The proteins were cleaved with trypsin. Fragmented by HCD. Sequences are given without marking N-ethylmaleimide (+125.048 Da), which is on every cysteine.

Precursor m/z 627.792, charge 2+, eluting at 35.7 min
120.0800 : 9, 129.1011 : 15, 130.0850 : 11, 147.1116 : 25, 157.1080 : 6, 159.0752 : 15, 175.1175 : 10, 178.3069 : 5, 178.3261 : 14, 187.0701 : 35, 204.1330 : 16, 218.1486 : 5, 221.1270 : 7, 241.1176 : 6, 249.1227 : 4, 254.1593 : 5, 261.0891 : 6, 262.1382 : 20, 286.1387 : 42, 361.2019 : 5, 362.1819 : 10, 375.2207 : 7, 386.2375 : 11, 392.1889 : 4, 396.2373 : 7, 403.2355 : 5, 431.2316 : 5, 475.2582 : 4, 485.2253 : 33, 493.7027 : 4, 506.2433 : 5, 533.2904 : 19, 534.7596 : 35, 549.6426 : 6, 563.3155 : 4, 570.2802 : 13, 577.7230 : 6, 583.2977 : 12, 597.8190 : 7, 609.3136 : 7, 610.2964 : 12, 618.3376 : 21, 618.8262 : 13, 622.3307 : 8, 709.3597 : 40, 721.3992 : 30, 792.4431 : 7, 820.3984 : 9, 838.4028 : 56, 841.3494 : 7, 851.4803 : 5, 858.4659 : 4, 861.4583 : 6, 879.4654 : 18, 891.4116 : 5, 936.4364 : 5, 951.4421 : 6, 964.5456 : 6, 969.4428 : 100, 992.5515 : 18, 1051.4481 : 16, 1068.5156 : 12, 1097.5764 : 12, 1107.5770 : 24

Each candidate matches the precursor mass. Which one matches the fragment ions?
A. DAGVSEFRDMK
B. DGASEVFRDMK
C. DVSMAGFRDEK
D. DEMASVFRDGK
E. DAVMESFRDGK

The answer is E.

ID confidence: 0.99
Peak identities: Imm-F 120.0800 | y1-H2O 129.1011 | y1-NH3 130.0850 | y1 147.1116 | a2 159.0752 | b2 187.0701 | y2 204.1330 | internal-ME 261.0891 | b3 286.1387 | y4 475.2582 | y8(2+) 485.2253 | y9(2+) 534.7596 | y10(2+) 570.2802 | y5 622.3307 | y6 709.3597 | y7-H2O 820.3984 | y7 838.4028 | b8 936.4364 | y8-H2O 951.4421 | y8 969.4428 | b9 1051.4481 | y9 1068.5156